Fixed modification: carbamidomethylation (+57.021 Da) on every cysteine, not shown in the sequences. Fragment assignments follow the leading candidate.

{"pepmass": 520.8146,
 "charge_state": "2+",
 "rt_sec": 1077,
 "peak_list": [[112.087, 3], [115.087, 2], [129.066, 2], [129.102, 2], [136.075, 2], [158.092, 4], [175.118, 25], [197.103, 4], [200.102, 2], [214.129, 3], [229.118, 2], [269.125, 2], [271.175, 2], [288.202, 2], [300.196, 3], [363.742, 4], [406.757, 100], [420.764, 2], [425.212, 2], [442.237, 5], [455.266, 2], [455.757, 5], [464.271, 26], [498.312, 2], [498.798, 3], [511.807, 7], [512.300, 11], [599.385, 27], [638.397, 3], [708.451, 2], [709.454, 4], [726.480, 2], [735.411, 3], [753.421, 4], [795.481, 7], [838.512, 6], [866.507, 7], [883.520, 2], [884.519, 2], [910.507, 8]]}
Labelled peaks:
m/z 175.118: y1
m/z 288.202: y2
m/z 599.385: y5
m/z 300.196: y5(2+)
m/z 406.757: y7(2+)
m/z 464.271: y8(2+)
m/z 229.118: b2
m/z 442.237: b4
m/z 753.421: b7
m/z 866.507: b8
m/z 158.092: y1-NH3
m/z 271.175: y2-NH3
m/z 795.481: y7-NH3
m/z 910.507: y8-NH3
m/z 455.266: y8-H2O(2+)
m/z 455.757: y8-NH3(2+)
m/z 425.212: b4-NH3
m/z 735.411: b7-H2O
m/z 838.512: a8
m/z 511.807: precursor-H2O(2+)
m/z 512.300: precursor-NH3(2+)
m/z 214.129: int GR
m/z 112.087: immonium R-NH3
Best hit: LN[+0.9840]GRPLTLR (0.50); or LN[+0.9840]GRPITLR (0.50)
Measured neutral mass: 1039.615 Da

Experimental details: Recorded for this sample: organism: Homo sapiens; material: ancient dental calculus; protein fraction: insoluble (GuHCl). Peptides were produced with trypsin as the protease.